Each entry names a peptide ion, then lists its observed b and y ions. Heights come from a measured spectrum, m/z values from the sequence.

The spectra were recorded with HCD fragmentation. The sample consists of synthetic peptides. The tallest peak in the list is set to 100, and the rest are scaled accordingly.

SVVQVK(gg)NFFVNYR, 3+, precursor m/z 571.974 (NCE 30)
(175.1190 11) <y1>
(187.1077 76) <b2>
(286.1761 16) <b3>
(338.1823 13) <y2>
(349.6847 3) <y5(2+)>
(414.2347 10) <b4>
(452.2252 58) <y3>
(513.3031 7) <b5>
(551.2936 100) <y4>
(601.3093 22) <y8(2+)>
(650.8435 30) <y9(2+)>
(698.3621 93) <y5>
(714.8727 6) <y10(2+)>
(764.4070 22) <y11(2+)>
(845.4304 34) <y6>
(869.4839 2) <b7>
(959.4734 52) <y7>
(1016.5524 3) <b8>
(1201.6113 17) <y8>
(1300.6797 13) <y9>

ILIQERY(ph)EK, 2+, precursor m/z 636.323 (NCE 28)
(147.1128 14) <y1>
(227.1754 76) <b2>
(340.2595 8) <b3>
(466.6973 9) <y6(2+)>
(523.2393 100) <y7(2+)>
(563.2706 4) <b8(2+)>
(579.7814 81) <y8(2+)>
(597.3607 1) <b5>
(675.2862 15) <y4>
(753.4617 2) <b6>
(804.3287 17) <y5>
(932.3873 27) <y6>
(996.4914 2) <b7>
(1045.4714 84) <y7>
(1125.5341 30) <b8>
(1158.5554 11) <y8>

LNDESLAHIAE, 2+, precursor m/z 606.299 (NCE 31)
(148.0604 78) <y1>
(219.0975 30) <y2>
(228.1343 80) <b2>
(332.1816 5) <y3>
(343.1612 41) <b3>
(440.7116 12) <b8(2+)>
(469.2405 49) <y4>
(472.2038 7) <b4>
(497.2536 15) <b9(2+)>
(532.7722 11) <b10(2+)>
(540.2776 46) <y5>
(549.7567 6) <y10(2+)>
(740.3937 70) <y7>
(869.4363 28) <y8>
(880.4159 33) <b8>
(984.4633 100) <y9>
(993.5000 8) <b9>
(1098.5062 44) <y10>

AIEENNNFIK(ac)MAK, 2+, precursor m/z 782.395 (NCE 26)
(147.1128 31) <y1>
(185.1284 77) <b2>
(218.1499 46) <y2>
(314.1711 27) <b3>
(349.1904 68) <y3>
(443.2137 12) <b4>
(519.2960 100) <y4>
(557.2566 5) <b5>
(561.2922 7) <y9(2+)>
(608.3038 5) <b10(2+)>
(625.8135 6) <y10(2+)>
(632.3800 53) <y5>
(671.2995 5) <b6>
(690.3348 20) <y11(2+)>
(746.8768 5) <y12(2+)>
(779.4484 51) <y6>
(785.3424 5) <b7>
(893.4913 49) <y7>
(932.4108 7) <b8>
(1007.5342 51) <y8>
(1045.4949 4) <b9>
(1121.5771 77) <y9>
(1215.6005 6) <b10>
(1250.6198 70) <y10>
(1346.6409 2) <b11>
(1379.6624 63) <y11>